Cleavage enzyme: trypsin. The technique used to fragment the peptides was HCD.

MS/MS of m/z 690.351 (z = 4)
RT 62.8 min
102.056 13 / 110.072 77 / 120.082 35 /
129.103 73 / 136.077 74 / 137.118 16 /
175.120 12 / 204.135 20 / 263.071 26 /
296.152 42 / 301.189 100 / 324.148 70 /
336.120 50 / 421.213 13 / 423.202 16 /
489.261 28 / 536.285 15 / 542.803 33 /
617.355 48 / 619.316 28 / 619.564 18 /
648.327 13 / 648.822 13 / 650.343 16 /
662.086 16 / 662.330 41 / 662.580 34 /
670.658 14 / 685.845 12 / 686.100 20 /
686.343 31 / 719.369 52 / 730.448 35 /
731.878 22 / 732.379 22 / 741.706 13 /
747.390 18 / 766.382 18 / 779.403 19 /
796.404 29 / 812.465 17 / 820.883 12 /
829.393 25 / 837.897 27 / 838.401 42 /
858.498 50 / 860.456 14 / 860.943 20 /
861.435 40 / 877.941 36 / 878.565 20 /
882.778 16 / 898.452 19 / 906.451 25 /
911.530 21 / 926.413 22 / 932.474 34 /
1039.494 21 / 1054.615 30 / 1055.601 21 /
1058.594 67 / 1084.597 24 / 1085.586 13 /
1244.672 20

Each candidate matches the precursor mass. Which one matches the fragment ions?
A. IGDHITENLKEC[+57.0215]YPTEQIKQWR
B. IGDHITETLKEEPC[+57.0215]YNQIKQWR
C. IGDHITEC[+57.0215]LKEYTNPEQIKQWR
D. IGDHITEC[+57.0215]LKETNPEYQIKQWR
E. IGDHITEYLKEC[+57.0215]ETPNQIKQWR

Choose C, IGDHITEC[+57.0215]LKEYTNPEQIKQWR.

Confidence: confident
Annotation:
mz,ion
175.120,y1 +R
489.261,y3 +QW
617.355,y4 +K
730.448,y5 +I
858.498,y6 +Q
1084.597,y8 +PE
542.803,y8 2+
650.343,y10 2+ +TN
731.878,y11 2+ +Y
796.404,y12 2+ +E
860.456,y13 2+ +K
741.706,y17 3+
779.403,y18 3+ +I
423.202,b4
536.285,b5 +I
766.382,b7 +TE
926.413,b8 +C[+57.0215]
1039.494,b9 +L
648.822,b11 2+ +KE
837.897,b14 2+ +YTN
619.316,b6-H2O
829.393,b14-NH3 2+
685.845,prec-H2O 4+
686.100,prec-NH3 4+
421.213,internal KEY
102.056,immonium E
110.072,immonium H
136.077,immonium Y
732.379,y11 2+ M+1
838.401,b14 2+ M+1